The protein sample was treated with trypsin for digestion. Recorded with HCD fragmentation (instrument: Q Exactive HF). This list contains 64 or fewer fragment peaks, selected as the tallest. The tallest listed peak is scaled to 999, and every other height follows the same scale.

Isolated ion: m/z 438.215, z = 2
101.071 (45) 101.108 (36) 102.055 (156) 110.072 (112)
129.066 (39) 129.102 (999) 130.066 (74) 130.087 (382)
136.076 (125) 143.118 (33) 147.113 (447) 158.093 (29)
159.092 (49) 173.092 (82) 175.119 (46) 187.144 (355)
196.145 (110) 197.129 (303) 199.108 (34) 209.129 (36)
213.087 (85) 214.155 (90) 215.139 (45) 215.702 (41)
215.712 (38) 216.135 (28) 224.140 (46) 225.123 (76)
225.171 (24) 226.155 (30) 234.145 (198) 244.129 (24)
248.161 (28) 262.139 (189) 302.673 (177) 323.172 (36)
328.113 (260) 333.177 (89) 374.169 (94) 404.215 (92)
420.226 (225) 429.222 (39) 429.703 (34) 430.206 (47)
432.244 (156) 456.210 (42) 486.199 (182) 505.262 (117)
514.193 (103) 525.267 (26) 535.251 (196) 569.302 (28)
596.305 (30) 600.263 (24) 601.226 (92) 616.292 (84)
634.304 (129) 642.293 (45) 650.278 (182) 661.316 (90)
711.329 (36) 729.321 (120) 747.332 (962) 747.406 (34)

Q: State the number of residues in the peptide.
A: Peptide length = 7 residues.

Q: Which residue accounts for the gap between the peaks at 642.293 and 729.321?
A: That is a gap of 87.028, so it matches serine (S) (residue mass 87.032).

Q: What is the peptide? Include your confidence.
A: {"KPDDWSK": 0.90}

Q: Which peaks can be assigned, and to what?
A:
147.113  y1 +K
234.145  y2 +S
420.226  y3 +W
535.251  y4 +D
650.278  y5 +D
747.332  y6 +P
374.169  y6++
226.155  b2 +KP
456.210  b4 +DD
642.293  b5 +W
729.321  b6 +S
129.102  y1-H2O
130.087  y1-NH3
216.135  y2-H2O
209.129  b2-NH3
323.172  b3-H2O
101.108  a1
429.703  prec-NH3++
328.113  int PDD
514.193  int PDDW
601.226  int PDDWS
159.092  imm W